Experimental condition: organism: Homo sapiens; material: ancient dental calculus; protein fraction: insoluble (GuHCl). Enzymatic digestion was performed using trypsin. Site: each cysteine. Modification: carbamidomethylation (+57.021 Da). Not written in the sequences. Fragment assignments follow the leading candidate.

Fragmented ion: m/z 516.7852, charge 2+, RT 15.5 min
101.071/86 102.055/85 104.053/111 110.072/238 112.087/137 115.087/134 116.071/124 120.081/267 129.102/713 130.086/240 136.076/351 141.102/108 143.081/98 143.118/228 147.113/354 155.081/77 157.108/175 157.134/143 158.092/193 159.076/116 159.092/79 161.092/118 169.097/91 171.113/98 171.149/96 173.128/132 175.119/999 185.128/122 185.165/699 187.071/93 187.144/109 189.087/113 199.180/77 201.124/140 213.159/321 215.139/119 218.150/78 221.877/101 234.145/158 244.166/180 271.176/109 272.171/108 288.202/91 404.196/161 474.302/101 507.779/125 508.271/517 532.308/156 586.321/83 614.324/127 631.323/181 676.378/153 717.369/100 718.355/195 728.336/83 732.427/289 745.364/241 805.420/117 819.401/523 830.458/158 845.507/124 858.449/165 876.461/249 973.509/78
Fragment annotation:
m/z 175.119: y1+ +R
m/z 288.202: y2+ +L
m/z 676.378: y6+
m/z 805.420: y7+ +E
m/z 876.461: y8+ +A
m/z 614.324: b6+
m/z 745.364: b7+ +M
m/z 858.449: b8+ +L
m/z 157.108: y1-H2O+
m/z 158.092: y1-NH3+
m/z 271.176: y2-NH3+
m/z 728.336: b7-NH3+
m/z 717.369: a7+
m/z 830.458: a8+
m/z 507.779: prec-H2O++
m/z 508.271: prec-NH3++
m/z 102.055: imm. E
m/z 104.053: imm. M
m/z 112.087: imm. R-NH3
ID: RAEVASMLR (confidence 99%)
Chemical formula: C42H77N15O13S
Mass error: +1.2 ppm
Cleavages seen: 6 of 8
Precursor neutral mass: 1031.556 Da
Residues the ladder does not order: V4-S6